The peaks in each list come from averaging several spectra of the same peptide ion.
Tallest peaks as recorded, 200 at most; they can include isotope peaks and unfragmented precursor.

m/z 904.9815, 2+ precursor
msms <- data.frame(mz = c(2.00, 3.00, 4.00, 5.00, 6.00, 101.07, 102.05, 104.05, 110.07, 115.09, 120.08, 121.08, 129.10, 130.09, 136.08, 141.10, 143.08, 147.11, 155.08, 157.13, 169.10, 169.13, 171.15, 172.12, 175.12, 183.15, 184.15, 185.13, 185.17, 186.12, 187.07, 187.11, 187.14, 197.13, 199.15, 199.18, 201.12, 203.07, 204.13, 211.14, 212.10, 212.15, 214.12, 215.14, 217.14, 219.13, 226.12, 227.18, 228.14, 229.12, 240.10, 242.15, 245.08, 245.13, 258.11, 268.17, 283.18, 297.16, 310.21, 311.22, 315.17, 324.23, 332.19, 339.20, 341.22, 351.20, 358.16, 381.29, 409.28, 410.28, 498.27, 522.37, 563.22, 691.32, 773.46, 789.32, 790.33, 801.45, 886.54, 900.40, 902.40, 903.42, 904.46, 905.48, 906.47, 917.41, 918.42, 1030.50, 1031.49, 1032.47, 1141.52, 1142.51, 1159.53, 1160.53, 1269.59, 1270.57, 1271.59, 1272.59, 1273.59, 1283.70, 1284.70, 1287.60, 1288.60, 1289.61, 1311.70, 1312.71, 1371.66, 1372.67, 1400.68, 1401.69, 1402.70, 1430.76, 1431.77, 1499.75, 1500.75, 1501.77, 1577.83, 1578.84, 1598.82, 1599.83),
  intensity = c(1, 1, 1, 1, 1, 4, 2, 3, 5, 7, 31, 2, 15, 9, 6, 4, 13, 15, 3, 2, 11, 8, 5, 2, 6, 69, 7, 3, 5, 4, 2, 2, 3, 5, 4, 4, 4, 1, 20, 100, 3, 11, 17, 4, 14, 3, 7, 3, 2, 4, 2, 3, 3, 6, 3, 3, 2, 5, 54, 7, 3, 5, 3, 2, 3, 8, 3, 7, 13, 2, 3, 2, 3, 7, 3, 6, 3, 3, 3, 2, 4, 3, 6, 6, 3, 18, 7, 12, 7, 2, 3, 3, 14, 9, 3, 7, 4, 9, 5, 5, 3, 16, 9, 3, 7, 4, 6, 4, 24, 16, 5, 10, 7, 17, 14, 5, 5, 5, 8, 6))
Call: PLVVLQEIPEGNFFGK with a sodium ion in place of a proton (+21.982 Da) (unlocalised) [99%]
Taxon: Escherichia coli
Annotation:
Imm-Q: 101.07
Imm-E: 102.05
Imm-F: 120.08
Imm-F iso1: 121.08
y1-H2O: 129.10
y1-NH3: 130.09
y1: 147.11
VV-CO internal: 171.15
a2: 183.15
a2 iso1: 184.15
y2-H2O: 186.12
y2-NH3: 187.11
VV internal: 199.15
y2: 204.13
b2: 211.14
b2 iso1: 212.15
QE-H2O internal: 240.10
LQ internal: 242.15
QE internal: 258.11
b3: 310.21
b3 iso1: 311.22
VLQ internal: 341.22
y3: 351.20
a4: 381.29
b4: 409.28
b4 iso1: 410.28
y4: 498.27
b5: 522.37
y8: 917.41
y8 iso1: 918.42
y9: 1030.50
y9 iso1: 1031.49
y9 iso2: 1032.47
y10-NH3: 1142.51
y11-H2O: 1269.59
y11-NH3: 1270.57
y11-NH3 iso1: 1271.59
a12: 1283.70
a12 iso1: 1284.70
y11: 1287.60
y11 iso1: 1288.60
y11 iso2: 1289.61
b12: 1311.70
b12 iso1: 1312.71
y12: 1400.68
y12 iso1: 1401.69
y12 iso2: 1402.70
y13: 1499.75
y13 iso1: 1500.75
y13 iso2: 1501.77
y14: 1598.82
y14 iso1: 1599.83

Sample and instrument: The origin of the sample is Escherichia coli. Which fragmentation method? HCD.